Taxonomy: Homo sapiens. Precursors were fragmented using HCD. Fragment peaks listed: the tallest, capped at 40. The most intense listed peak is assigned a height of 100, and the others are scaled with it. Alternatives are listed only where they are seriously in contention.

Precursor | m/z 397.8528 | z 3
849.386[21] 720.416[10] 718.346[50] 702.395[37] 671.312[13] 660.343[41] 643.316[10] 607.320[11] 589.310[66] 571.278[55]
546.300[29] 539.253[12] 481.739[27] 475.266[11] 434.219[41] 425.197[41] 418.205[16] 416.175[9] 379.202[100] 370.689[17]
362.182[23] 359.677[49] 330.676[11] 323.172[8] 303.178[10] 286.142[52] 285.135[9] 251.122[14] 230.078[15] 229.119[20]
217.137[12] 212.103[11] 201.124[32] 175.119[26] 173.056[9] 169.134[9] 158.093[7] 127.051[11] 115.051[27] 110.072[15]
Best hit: GGDLMFHMQR
Assignment confidence: firm, 99%
PTMs: none
Formula: C50H78N16O14S2
Calculated monoisotopic mass: 1190.5325 Da
Precursor neutral mass: 1190.537 Da
Order not shown by the fragments: none
Identified fragments:
110.072,imm H
115.051,b2
158.093,y1-NH3
173.056,internal-GD
175.119,y1
201.124,internal-DL-CO
229.119,internal-DL
230.078,b3
285.135,internal-FH
286.142,y4++
303.178,y2
359.677,y5++
416.175,internal-MFH
425.197,y6++
434.219,y3
481.739,y7++
539.253,y8++
571.278,y4
718.346,y5
849.386,y6